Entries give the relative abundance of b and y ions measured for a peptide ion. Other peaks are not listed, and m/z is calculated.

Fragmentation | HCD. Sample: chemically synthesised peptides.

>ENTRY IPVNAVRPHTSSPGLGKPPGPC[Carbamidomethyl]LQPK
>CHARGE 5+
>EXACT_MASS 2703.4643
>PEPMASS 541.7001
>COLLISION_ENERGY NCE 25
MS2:
482.603; 100% [y(14)(3+)],
707.383; 63% [b(14)(2+)],
630.346; 62% [b(12)(2+)],
497.263; 60% [y(9)(2+)],
589.821; 60% [y(11)(2+)],
674.874; 44% [y(13)(2+)],
723.400; 42% [y(14)(2+)],
799.413; 24% [y(7)],
646.363; 23% [y(12)(2+)],
993.519; 21% [y(9)],
799.094; 16% [y(23)(3+)],
655.034; 13% [b(20)(3+)],
574.307; 11% [y(17)(3+)],
420.567; 10% [b(12)(3+)],
586.830; 9% [b(11)(2+)],
244.166; 9% [y(2)],
511.613; 9% [y(15)(3+)],
371.699; 8% [y(6)(2+)],
471.925; 8% [b(14)(3+)],
766.916; 8% [y(15)(2+)],
431.245; 7% [y(12)(3+)],
896.466; 6% [y(8)],
492.791; 5% [b(9)(2+)],
645.339; 5% [y(5)],
211.144; 4% [b(2)],
737.400; 4% [y(21)(3+)],
810.432; 3% [y(16)(2+)],
543.314; 3% [b(10)(2+)],
391.556; 3% [b(11)(3+)],
485.308; 3% [y(4)],
561.310; 3% [y(10)(2+)],
742.392; 3% [y(6)],
832.116; 2% [y(24)(3+)],
761.079; 2% [y(22)(3+)],
763.926; 2% [b(15)(2+)],
740.728; 2% [b(22)(3+)],
792.436; 2% [b(16)(2+)],
362.545; 2% [b(10)(3+)],
750.462; 2% [b(7)],
448.737; 2% [y(8)(2+)],
652.344; 1% [y(19)(3+)],
310.213; 1% [b(3)],
495.293; 1% [b(5)],
393.550; 1% [y(11)(3+)],
778.423; 1% [b(23)(3+)],
603.676; 1% [b(18)(3+)],
704.377; 1% [y(20)(3+)],
1105.597; 1% [y(21)(2+)],
509.619; 1% [b(15)(3+)],
594.361; 1% [b(6)],
372.224; 1% [y(3)],
424.255; 1% [b(4)],
424.261; 1% [b(8)(2+)],
1178.635; 1% [y(11)],
860.956; 1% [y(17)(2+)],
528.627; 1% [b(16)(3+)],
687.385; 1% [b(21)(3+)],
147.113; 1% [y(1)]

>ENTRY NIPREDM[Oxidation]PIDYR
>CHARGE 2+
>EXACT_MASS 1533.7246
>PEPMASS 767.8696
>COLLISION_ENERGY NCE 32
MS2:
338.182; 100% [y(2)],
725.358; 20% [b(6)],
1197.557; 17% [b(10)],
175.119; 9% [y(1)],
810.381; 5% [y(6)],
654.306; 2% [y(10)(2+)],
228.134; 2% [b(2)],
663.346; 2% [y(5)],
872.393; 2% [b(7)],
481.288; 1% [b(4)],
610.331; 1% [b(5)],
453.209; 1% [y(3)]

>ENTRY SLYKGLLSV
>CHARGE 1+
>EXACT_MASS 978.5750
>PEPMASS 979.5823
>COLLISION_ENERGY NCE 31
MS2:
662.387; 100% [b(6)],
549.303; 67% [b(5)],
775.471; 56% [b(7)],
616.403; 53% [y(6)],
201.123; 28% [b(2)],
364.187; 25% [b(3)],
862.503; 20% [b(8)],
779.466; 19% [y(7)],
492.282; 12% [b(4)]

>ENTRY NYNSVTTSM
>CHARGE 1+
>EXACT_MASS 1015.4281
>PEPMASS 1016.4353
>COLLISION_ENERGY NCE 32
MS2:
278.114; 100% [b(2)],
479.188; 39% [b(4)],
392.156; 37% [b(3)],
237.090; 14% [y(2)],
338.138; 5% [y(3)],
578.257; 3% [b(5)],
150.058; 3% [y(1)],
439.186; 2% [y(4)]

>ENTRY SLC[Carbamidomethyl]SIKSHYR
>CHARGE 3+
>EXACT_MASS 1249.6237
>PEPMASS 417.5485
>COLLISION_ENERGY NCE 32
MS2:
562.273; 100% [y(4)],
525.761; 96% [y(8)(2+)],
690.368; 79% [y(5)],
445.746; 33% [y(7)(2+)],
475.241; 24% [y(3)],
803.452; 23% [y(6)],
345.688; 23% [y(5)(2+)],
175.119; 21% [y(1)],
201.123; 20% [b(2)],
338.182; 20% [y(2)],
890.484; 13% [y(7)],
402.230; 12% [y(6)(2+)],
361.154; 11% [b(3)],
582.303; 6% [y(9)(2+)],
238.124; 4% [y(3)(2+)],
281.640; 3% [y(4)(2+)],
689.365; 1% [b(6)]

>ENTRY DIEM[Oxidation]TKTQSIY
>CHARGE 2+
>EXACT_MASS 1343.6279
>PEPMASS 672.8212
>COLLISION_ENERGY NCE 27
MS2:
182.081; 100% [y(1)],
1050.477; 68% [b(9)],
229.118; 50% [b(2)],
525.742; 45% [b(9)(2+)],
295.165; 35% [y(2)],
358.161; 25% [b(3)],
840.446; 20% [y(7)],
987.482; 19% [y(8)],
1116.524; 19% [y(9)],
505.196; 19% [b(4)],
963.445; 17% [b(8)],
739.398; 14% [y(6)],
606.244; 14% [b(5)],
1163.561; 11% [b(10)],
835.387; 10% [b(7)],
482.226; 9% [b(8)(2+)],
558.766; 7% [y(9)(2+)],
734.339; 6% [b(6)],
382.197; 6% [y(3)],
494.244; 3% [y(8)(2+)],
611.304; 3% [y(5)],
582.284; 3% [b(10)(2+)],
510.256; 2% [y(4)]

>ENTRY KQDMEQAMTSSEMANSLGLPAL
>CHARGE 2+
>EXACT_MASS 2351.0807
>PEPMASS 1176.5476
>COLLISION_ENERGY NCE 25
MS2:
300.192; 100% [y(3)],
970.413; 16% [b(18)(2+)],
1026.955; 15% [b(19)(2+)],
962.407; 11% [b(8)],
885.361; 8% [b(16)(2+)],
1111.000; 6% [b(21)(2+)],
413.276; 6% [y(4)],
831.367; 6% [b(7)],
1063.455; 5% [b(9)],
470.297; 4% [y(5)],
760.329; 3% [b(6)],
583.381; 3% [y(6)],
632.271; 3% [b(5)],
1150.487; 2% [b(10)],
1075.482; 2% [b(20)(2+)],
941.903; 2% [b(17)(2+)],
372.188; 2% [b(3)],
670.413; 2% [y(7)],
203.139; 2% [y(2)],
841.845; 2% [b(15)(2+)],
784.456; 2% [y(8)],
784.823; 1% [b(14)(2+)],
503.228; 1% [b(4)],
1366.561; 1% [b(12)],
855.493; 1% [y(9)],
1237.519; 1% [b(11)],
749.305; 1% [b(13)(2+)]

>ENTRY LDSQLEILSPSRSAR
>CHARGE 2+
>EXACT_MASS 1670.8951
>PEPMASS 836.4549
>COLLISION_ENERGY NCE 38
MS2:
722.399; 100% [y(13)(2+)],
175.119; 34% [y(1)],
229.118; 27% [b(2)],
493.791; 23% [y(9)(2+)],
444.209; 19% [b(4)],
333.188; 16% [y(3)],
873.490; 15% [y(8)],
760.406; 13% [y(7)],
686.336; 10% [b(6)],
673.374; 9% [y(6)],
986.574; 8% [y(9)],
557.293; 8% [b(5)],
1115.617; 7% [y(10)],
316.150; 7% [b(3)],
558.312; 7% [y(10)(2+)],
713.880; 7% [b(13)(2+)],
614.854; 7% [y(11)(2+)],
670.364; 6% [b(12)(2+)],
779.913; 6% [y(14)(2+)],
380.707; 5% [y(7)(2+)],
437.249; 5% [y(8)(2+)],
246.156; 5% [y(2)],
678.883; 5% [y(12)(2+)],
1228.701; 4% [y(11)],
799.420; 4% [b(7)],
1426.754; 3% [b(13)],
1339.722; 1% [b(12)]

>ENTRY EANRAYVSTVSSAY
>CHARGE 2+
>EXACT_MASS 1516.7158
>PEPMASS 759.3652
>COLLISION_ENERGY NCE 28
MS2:
182.081; 100% [y(1)],
804.400; 88% [b(7)],
1091.548; 76% [b(10)],
992.480; 65% [b(9)],
253.118; 58% [y(2)],
705.331; 36% [b(6)],
427.182; 33% [y(4)],
1178.580; 31% [b(11)],
496.743; 28% [b(9)(2+)],
546.278; 26% [b(10)(2+)],
589.794; 22% [b(11)(2+)],
1265.612; 22% [b(12)],
340.150; 18% [y(3)],
1336.649; 18% [b(13)],
542.268; 13% [b(5)],
402.704; 13% [b(7)(2+)],
526.251; 7% [y(5)],
471.231; 6% [b(4)],
714.330; 4% [y(7)],
201.087; 4% [b(2)]

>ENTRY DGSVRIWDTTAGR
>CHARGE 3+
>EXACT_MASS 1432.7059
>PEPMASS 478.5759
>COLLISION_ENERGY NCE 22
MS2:
631.336; 100% [y(11)(2+)],
587.820; 76% [y(10)(2+)],
404.225; 64% [y(4)],
620.300; 64% [y(6)],
505.273; 62% [y(5)],
303.178; 53% [y(3)],
538.286; 45% [y(9)(2+)],
628.341; 32% [b(6)],
173.056; 26% [b(2)],
929.448; 21% [b(8)],
260.088; 20% [b(3)],
659.847; 17% [y(12)(2+)],
407.714; 15% [b(7)(2+)],
465.227; 15% [b(8)(2+)],
232.140; 15% [y(2)],
253.140; 14% [y(5)(2+)],
515.257; 13% [b(5)],
515.751; 12% [b(9)(2+)],
814.421; 12% [b(7)],
806.379; 10% [y(7)],
202.616; 8% [y(4)(2+)],
403.693; 6% [y(7)(2+)],
1030.495; 6% [b(9)],
258.132; 3% [b(5)(2+)],
175.119; 3% [y(1)],
460.235; 2% [y(8)(2+)],
566.275; 1% [b(10)(2+)],
314.674; 1% [b(6)(2+)],
919.463; 1% [y(8)],
359.156; 1% [b(4)],
310.654; 1% [y(6)(2+)]

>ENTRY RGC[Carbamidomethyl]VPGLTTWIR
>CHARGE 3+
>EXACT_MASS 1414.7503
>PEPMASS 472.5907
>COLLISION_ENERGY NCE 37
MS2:
627.303; 100% [b(6)],
473.229; 68% [b(4)],
676.378; 60% [y(5)],
374.160; 54% [b(3)],
575.330; 45% [y(4)],
474.282; 37% [y(3)],
175.119; 37% [y(1)],
846.483; 28% [y(7)],
288.203; 18% [y(2)],
740.387; 16% [b(7)],
943.536; 13% [y(8)],
789.462; 11% [y(6)],
187.584; 7% [b(3)(2+)],
214.130; 5% [b(2)],
570.282; 3% [b(5)],
285.644; 2% [b(5)(2+)],
314.155; 2% [b(6)(2+)],
237.118; 2% [b(4)(2+)],
841.435; 1% [b(8)],
288.169; 1% [y(4)(2+)],
237.645; 1% [y(3)(2+)]

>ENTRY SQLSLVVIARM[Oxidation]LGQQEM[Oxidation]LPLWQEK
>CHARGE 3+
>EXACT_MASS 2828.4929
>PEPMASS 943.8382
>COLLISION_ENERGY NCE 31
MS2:
216.098; 100% [b(2)],
800.430; 64% [y(6)],
1101.574; 38% [y(18)(2+)],
329.182; 32% [b(3)],
1151.108; 30% [y(19)(2+)],
1251.166; 25% [y(21)(2+)],
1052.040; 24% [y(17)(2+)],
590.293; 23% [y(4)],
404.214; 17% [y(3)],
1307.708; 16% [y(22)(2+)],
913.514; 14% [y(7)],
416.214; 14% [b(4)],
628.366; 13% [b(6)],
1060.550; 11% [y(8)],
995.498; 11% [y(16)(2+)],
276.155; 10% [y(2)],
1207.650; 10% [y(20)(2+)],
1327.777; 9% [b(12)],
1189.592; 9% [y(9)],
529.298; 8% [b(5)],
147.113; 7% [y(1)],
727.435; 6% [b(7)],
1512.857; 5% [b(14)]